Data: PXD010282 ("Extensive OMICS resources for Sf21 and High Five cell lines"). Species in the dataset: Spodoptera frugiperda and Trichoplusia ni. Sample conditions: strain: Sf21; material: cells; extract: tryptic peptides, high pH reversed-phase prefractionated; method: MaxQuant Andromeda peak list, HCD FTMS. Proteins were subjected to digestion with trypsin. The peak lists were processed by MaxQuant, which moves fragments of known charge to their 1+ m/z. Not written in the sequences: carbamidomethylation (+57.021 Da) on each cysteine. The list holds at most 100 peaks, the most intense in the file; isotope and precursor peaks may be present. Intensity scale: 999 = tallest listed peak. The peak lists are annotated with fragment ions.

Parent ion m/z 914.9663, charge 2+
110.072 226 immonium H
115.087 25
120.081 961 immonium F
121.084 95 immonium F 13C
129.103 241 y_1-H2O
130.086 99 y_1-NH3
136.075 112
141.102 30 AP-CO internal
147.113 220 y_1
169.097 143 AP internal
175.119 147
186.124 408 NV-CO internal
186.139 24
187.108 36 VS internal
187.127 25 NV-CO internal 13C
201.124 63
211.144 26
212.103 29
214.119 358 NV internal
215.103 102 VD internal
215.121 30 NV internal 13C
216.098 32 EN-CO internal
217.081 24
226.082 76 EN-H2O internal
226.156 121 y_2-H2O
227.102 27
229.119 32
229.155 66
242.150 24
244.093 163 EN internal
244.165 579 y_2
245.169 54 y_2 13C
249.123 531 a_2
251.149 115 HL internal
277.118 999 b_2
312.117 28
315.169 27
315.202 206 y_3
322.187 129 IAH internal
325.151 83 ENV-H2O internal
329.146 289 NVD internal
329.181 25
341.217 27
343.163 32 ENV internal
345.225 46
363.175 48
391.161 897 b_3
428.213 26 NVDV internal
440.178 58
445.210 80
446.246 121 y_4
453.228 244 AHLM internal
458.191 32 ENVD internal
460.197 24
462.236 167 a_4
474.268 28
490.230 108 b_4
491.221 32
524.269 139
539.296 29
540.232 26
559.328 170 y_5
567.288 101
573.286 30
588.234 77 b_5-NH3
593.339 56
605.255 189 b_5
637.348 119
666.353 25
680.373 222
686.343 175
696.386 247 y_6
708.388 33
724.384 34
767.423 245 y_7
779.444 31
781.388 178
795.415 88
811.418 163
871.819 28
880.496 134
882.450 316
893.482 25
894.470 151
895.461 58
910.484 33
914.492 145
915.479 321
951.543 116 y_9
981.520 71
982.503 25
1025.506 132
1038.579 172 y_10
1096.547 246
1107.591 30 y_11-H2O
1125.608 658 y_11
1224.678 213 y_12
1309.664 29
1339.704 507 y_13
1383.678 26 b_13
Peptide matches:
#1 FENVDVSSAIAHLMAPK, 0.99
Chemical formula: C81H129N21O25S
Monoisotopic mass: 1827.9189 Da
Mass error: -0.5 ppm
Share of listed intensity explained: 72%